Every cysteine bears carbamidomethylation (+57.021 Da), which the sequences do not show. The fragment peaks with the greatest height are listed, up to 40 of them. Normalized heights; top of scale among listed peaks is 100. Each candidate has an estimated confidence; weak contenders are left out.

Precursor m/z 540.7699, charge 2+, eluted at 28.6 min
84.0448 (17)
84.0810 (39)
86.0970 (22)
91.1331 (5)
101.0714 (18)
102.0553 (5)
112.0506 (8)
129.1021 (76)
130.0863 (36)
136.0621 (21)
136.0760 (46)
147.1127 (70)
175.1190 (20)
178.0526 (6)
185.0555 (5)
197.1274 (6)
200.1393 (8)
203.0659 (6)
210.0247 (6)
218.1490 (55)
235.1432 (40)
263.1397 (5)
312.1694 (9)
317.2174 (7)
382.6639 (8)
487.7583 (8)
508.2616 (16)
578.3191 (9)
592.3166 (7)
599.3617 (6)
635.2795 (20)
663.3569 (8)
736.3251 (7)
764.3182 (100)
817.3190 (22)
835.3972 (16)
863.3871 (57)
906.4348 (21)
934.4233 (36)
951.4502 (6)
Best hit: YRDAEEVAK [0.99]
PTMs: none | Chemical formula: C46H73N13O17 | Error: +0.5 ppm | Matched intensity: 71% | Bonds covered: 4 of 8 | Species: Amycolatopsis mediterranei | Order taken from the database: Y1-E5
What each peak is: 84.0448 -> imm(E-H2O); 84.0810 -> imm(K-NH3); 102.0553 -> imm(E); 129.1021 -> y1-H2O; 130.0863 -> y1-NH3; 136.0760 -> imm(Y); 147.1127 -> y1; 200.1393 -> y2-H2O; 218.1490 -> y2; 317.2174 -> y3; 382.6639 -> b6(2+); 635.2795 -> b5; 736.3251 -> a6; 764.3182 -> b6; 835.3972 -> a7; 863.3871 -> b7; 906.4348 -> a8; 934.4233 -> b8

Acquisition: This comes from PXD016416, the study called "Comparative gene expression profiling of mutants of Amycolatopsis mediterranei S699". Taxon: Amycolatopsis mediterranei S699. The sample: material: cells. The proteins underwent trypsin digestion. Spectrometer: Q Exactive.